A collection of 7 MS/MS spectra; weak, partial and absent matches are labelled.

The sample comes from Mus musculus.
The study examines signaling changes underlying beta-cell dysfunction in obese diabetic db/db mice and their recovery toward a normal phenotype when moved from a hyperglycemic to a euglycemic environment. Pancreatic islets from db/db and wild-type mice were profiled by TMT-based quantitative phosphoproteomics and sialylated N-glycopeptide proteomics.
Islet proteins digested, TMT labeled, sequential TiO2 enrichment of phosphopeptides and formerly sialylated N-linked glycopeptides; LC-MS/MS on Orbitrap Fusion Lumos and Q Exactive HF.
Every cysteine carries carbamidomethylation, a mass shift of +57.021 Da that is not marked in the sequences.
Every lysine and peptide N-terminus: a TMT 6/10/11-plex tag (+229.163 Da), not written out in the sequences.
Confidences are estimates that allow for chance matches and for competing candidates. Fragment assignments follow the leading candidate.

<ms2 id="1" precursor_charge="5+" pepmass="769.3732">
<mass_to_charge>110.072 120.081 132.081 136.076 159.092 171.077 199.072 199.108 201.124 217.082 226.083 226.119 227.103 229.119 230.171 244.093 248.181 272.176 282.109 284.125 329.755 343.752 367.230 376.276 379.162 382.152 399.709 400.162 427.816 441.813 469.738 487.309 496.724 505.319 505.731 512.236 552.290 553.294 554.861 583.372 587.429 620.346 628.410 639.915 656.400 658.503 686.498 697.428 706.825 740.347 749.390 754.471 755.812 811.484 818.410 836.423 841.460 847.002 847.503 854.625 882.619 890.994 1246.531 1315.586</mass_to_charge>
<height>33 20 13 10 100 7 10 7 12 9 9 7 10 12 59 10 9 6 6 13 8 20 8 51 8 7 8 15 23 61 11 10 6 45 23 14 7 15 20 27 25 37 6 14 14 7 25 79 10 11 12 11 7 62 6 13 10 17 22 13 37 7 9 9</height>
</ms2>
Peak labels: 159.092 -> imm(W); 199.072 -> ES-H2O internal; 199.108 -> PE-CO internal; 201.124 -> LD-CO internal; 217.082 -> ES internal; 226.083 -> NE-H2O internal; 227.103 -> PE internal; 229.119 -> LD internal; 230.171 -> whole tag; 244.093 -> NE internal; 284.125 -> PEG internal; 343.752 -> b2 2+; 376.276 -> y1; 441.813 -> b4 2+; 487.309 -> y2-H2O; 505.319 -> y2; 512.236 -> PEGLD internal; 554.861 -> b6 2+; 583.372 -> b7 2+; 587.429 -> b1; 620.346 -> y3; 639.915 -> b8 2+; 658.503 -> a2; 686.498 -> b2; 697.428 -> b9 2+; 749.390 -> y4; 755.812 -> y11-H3PO4 2+; 811.484 -> b11 2+; 818.410 -> y5-H2O; 836.423 -> y5; 847.002 -> b12 2+; 847.503 -> b12 2+ iso1; 854.625 -> a4; 882.619 -> b4
Peptide call: KVPVPEGLDLDAWINEPPS(+79.97)DS(+79.97)ESEDEK 0.80; or KVPVPEGLDLDAWINEPPSDS(+79.97)ES(+79.97)EDEK 0.10; or KVPVPEGLDLDAWINEPPS(+79.97)DSES(+79.97)EDEK 0.10
The doubt is over which residue is modified.

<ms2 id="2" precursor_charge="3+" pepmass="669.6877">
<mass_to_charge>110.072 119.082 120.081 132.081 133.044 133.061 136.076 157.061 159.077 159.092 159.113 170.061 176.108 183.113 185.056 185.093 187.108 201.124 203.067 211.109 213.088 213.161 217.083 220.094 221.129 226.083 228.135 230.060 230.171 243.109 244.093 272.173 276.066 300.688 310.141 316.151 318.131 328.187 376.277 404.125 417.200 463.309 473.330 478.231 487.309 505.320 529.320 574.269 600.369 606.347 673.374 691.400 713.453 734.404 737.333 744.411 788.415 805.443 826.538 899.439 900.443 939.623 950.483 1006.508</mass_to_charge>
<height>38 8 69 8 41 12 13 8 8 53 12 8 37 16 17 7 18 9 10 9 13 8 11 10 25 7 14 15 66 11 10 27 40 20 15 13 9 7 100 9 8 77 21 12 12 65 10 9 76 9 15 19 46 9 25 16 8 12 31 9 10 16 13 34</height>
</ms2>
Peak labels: -
Peptide call: none found

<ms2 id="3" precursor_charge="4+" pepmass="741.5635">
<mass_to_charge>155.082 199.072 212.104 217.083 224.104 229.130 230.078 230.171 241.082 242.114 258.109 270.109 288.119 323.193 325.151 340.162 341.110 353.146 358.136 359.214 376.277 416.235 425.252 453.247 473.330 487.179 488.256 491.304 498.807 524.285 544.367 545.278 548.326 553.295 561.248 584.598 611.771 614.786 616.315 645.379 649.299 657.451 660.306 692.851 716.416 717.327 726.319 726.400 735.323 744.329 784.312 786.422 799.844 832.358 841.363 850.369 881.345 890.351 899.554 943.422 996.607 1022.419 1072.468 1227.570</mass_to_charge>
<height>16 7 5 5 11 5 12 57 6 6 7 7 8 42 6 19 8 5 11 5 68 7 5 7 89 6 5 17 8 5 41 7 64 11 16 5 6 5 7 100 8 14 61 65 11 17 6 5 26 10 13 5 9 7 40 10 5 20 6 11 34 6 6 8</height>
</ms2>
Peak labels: 155.082 -> GP internal; 199.072 -> SE-H2O internal; 217.083 -> SE internal; 224.104 -> PGS-H2O internal; 230.171 -> whole tag; 242.114 -> PGS internal; 270.109 -> DGP internal; 288.119 -> SEA internal; 323.193 -> y4 2+; 376.277 -> y1; 416.235 -> b2; 491.304 -> y2; 545.278 -> b3; 548.326 -> y3; 614.786 -> b9 2+; 645.379 -> y4; 649.299 -> b10-H3PO4 2+; 660.306 -> b4; 716.416 -> y5; 717.327 -> b5; 735.323 -> b12-H3PO4 2+; 784.312 -> b12 2+; 799.844 -> b13-H3PO4 2+; 890.351 -> b14-H3PO4 2+; 943.422 -> b7; 1072.468 -> b8
Peptide call: GEEDGPEERS(+79.97)GDET(+79.97)PGSEAPGDK 0.80; or GEEDGPEERS(+79.97)GDETPGS(+79.97)EAPGDK 0.15
The doubt is over which residue is modified.

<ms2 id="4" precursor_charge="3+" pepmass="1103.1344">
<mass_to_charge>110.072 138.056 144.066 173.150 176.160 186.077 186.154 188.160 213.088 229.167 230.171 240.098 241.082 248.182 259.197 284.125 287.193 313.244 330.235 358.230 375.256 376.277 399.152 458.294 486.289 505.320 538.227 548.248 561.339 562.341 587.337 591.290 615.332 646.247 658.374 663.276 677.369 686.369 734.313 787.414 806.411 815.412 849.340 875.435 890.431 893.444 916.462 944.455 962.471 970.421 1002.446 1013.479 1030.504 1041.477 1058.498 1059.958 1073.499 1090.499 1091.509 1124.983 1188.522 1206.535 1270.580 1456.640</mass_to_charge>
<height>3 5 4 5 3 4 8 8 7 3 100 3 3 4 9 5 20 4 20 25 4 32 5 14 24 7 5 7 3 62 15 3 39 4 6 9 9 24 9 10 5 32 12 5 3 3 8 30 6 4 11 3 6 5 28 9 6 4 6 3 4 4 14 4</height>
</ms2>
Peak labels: 213.088 -> PD internal; 230.171 -> whole tag; 259.197 -> a1; 284.125 -> PDA internal; 287.193 -> b1; 330.235 -> a2; 358.230 -> b2; 376.277 -> y1; 399.152 -> PDAD internal; 458.294 -> a3; 486.289 -> b3; 505.320 -> y2; 548.248 -> DREF internal; 562.341 -> y3; 587.337 -> a4; 615.332 -> b4; 658.374 -> a5; 677.369 -> y4; 686.369 -> b5; 787.414 -> a6; 806.411 -> y5; 815.412 -> b6; 875.435 -> y6-H2O; 893.444 -> y6; 916.462 -> a7; 944.455 -> b7; 962.471 -> y7-H3PO4; 970.421 -> y15-H3PO4 2+; 1002.446 -> b16 2+; 1030.504 -> a8; 1041.477 -> b8-NH3; 1058.498 -> b8; 1059.958 -> b17 2+; 1091.509 -> y8-H3PO4; 1206.535 -> y9-H3PO4; 1270.580 -> b10; 1456.640 -> b12
Peptide call: GAQEAEENPDADREFDDES(+79.97)SEDGEK 0.65; or GAQEAEENPDADREFDDESS(+79.97)EDGEK 0.30
The doubt is over which residue is modified.

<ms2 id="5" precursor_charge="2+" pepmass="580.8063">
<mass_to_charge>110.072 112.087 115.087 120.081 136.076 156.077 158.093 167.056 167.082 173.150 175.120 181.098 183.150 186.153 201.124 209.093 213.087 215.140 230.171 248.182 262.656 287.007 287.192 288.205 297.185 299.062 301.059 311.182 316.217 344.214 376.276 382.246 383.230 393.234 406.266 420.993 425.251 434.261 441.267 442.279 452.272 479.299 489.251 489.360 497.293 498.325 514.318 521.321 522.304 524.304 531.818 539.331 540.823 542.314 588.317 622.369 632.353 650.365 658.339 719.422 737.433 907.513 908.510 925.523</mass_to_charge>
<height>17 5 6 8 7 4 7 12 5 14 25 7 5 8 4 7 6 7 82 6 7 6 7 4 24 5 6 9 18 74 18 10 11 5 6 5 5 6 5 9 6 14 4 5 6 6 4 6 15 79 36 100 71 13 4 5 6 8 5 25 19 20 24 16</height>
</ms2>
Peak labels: 112.087 -> imm(R-NH3); 158.093 -> y1-NH3; 175.120 -> y1; 230.171 -> whole tag; 316.217 -> a1; 344.214 -> b1; 425.251 -> y4-NH3; 441.267 -> b2; 442.279 -> y4; 522.304 -> y5-NH3; 524.304 -> b3-H3PO4; 531.818 -> parent-H3PO4 2+; 539.331 -> y5; 622.369 -> y6-H3PO4; 719.422 -> y7-H3PO4
Peptide call: NPT(+79.97)PPIGR 0.99
Modifications: phosphorylation on T3
Molecular formula: C45[13C]4H83N13[15N]O16P
Precursor mass error: +2.3 ppm
Backbone bonds with an ion: 5 of 7

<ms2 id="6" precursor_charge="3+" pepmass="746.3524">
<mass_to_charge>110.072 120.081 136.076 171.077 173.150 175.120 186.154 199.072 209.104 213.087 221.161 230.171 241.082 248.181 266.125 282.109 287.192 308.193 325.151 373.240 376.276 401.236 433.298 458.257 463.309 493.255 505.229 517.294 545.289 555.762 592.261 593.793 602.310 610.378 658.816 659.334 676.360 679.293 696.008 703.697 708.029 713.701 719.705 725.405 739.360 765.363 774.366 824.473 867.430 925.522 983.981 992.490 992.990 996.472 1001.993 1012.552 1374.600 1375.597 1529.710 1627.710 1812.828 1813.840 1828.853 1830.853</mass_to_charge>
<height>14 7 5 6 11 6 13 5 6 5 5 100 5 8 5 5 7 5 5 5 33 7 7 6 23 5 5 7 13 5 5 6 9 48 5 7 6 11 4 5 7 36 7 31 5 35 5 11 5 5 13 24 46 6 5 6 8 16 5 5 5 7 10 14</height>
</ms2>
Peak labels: 120.081 -> imm(F); 230.171 -> whole tag; 287.192 -> b1; 373.240 -> a2; 376.276 -> y1; 401.236 -> b2; 458.257 -> b3; 463.309 -> y2; 517.294 -> a4; 545.289 -> b4; 602.310 -> b5; 610.378 -> y3; 659.334 -> b6; 713.701 -> parent-H3PO4 3+; 725.405 -> y4; 765.363 -> b14-H3PO4 2+; 824.473 -> y5; 925.522 -> y6; 1012.552 -> y7; 1529.710 -> b14-H3PO4
Peptide call: GNGSGGS(+79.97)RENSTVDFSK 0.80; or GNGSGGSRENS(+79.97)TVDFSK 0.10
The doubt is over which residue is modified.

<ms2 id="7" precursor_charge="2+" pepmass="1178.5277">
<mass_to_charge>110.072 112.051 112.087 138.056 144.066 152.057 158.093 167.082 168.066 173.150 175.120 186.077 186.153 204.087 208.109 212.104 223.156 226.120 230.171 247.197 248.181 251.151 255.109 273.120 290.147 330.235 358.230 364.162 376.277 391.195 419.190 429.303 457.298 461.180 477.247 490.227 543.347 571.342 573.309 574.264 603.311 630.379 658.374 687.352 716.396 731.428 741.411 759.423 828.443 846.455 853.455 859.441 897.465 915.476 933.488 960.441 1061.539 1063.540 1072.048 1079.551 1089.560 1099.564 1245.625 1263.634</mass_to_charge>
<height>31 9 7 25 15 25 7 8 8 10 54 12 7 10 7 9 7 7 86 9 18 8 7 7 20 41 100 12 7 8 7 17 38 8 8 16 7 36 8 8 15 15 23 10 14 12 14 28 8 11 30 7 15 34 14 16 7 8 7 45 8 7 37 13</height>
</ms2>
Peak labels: 110.072 -> imm(H); 112.087 -> imm(R-NH3); 158.093 -> y1-NH3; 175.120 -> y1; 223.156 -> HL-CO internal; 230.171 -> whole tag; 251.151 -> HL internal; 273.120 -> y2-NH3; 290.147 -> y2; 330.235 -> a1; 358.230 -> b1; 364.162 -> PEH internal; 419.190 -> y3; 429.303 -> a2; 457.298 -> b2; 477.247 -> PEHL internal; 490.227 -> y4; 543.347 -> a3; 571.342 -> b3; 603.311 -> y5; 630.379 -> a4; 658.374 -> b4; 716.396 -> y6; 731.428 -> a5; 741.411 -> b5-H2O; 759.423 -> b5; 828.443 -> b6-H2O; 846.455 -> b6; 853.455 -> y7; 915.476 -> b7-H3PO4; 960.441 -> b15-H2O 2+; 1061.539 -> y9-H2O; 1079.551 -> y9; 1245.625 -> y11-H3PO4
Peptide call: QVNSTSS(+79.97)PS(+79.97)PEHLLAEDR 0.98
Modifications: phosphorylation on S7 and phosphorylation on S9
Molecular formula: C89[13C]4H153N26[15N]O40P2
Precursor mass error: +2.6 ppm
Backbone bonds with an ion: 14 of 17